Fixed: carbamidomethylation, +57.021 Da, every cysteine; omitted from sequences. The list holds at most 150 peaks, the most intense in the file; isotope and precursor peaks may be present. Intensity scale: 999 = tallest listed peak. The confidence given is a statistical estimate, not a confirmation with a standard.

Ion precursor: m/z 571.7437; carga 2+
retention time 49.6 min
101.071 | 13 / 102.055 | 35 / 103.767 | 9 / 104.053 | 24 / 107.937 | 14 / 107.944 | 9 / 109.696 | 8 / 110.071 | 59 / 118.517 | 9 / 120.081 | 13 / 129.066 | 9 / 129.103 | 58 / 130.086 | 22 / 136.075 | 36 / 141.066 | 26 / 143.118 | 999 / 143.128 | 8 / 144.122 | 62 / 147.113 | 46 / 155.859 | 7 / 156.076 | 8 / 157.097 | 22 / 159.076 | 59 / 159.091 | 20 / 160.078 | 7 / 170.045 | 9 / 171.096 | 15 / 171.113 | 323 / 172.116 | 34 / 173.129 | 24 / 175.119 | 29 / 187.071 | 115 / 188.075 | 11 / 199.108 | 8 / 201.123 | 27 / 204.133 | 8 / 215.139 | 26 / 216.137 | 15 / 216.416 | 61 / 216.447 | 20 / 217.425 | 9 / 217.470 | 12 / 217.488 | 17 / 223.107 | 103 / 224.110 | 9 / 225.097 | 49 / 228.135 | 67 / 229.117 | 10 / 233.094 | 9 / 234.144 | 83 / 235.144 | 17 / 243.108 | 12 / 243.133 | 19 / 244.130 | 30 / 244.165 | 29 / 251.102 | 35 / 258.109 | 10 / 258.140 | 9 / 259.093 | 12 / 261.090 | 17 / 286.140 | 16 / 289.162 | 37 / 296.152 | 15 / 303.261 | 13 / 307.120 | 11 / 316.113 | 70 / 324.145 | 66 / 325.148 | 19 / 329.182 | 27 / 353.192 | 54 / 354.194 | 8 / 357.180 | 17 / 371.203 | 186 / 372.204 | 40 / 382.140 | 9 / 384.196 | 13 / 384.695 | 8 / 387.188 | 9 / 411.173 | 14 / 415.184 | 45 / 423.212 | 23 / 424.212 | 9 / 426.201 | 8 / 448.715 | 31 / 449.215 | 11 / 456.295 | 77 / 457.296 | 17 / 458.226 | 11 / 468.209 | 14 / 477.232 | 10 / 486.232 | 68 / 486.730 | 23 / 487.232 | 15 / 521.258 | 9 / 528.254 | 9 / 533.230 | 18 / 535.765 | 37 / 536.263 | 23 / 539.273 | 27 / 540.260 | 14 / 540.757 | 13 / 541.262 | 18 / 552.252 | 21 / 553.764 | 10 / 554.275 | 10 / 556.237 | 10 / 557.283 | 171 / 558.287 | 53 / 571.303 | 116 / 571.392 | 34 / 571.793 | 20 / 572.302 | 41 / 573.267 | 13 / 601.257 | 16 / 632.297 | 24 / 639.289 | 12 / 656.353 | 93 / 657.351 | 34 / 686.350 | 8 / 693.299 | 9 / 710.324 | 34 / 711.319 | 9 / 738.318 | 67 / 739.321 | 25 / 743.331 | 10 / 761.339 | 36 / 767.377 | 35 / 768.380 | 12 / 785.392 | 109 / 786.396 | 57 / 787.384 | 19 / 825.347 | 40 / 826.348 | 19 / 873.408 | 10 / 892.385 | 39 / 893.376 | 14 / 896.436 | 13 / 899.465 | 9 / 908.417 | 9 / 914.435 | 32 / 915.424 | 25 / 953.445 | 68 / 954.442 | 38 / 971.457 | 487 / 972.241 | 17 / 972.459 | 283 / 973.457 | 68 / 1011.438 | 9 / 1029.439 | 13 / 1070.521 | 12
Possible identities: {"SYMEVEDNR": "leaning, 75%"}
Neutral mass: 1141.473 Da
Fragment matches: 175.119 y1 +R, 289.162 y2 +N, 533.230 y4 +ED, 632.297 y5 +V, 761.339 y6 +E, 892.385 y7 +M, 251.102 b2 +SY, 382.140 b3 +M, 258.109 y4-H2O++, 743.331 y6-H2O, 233.094 b2-H2O, 223.107 a2, 102.055 Imm-E, 104.053 Imm-M, 136.075 Imm-Y, 224.110 a2 isotope

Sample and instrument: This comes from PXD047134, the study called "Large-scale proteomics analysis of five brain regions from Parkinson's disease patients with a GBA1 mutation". Organism(s): Homo sapiens. Sample details: material: brain tissue; clinical group: idiopathic Parkinson's disease. Protein digestion was performed with trypsin. The peptide ions were fragmented by HCD; the mass spectrometer was Q Exactive HF.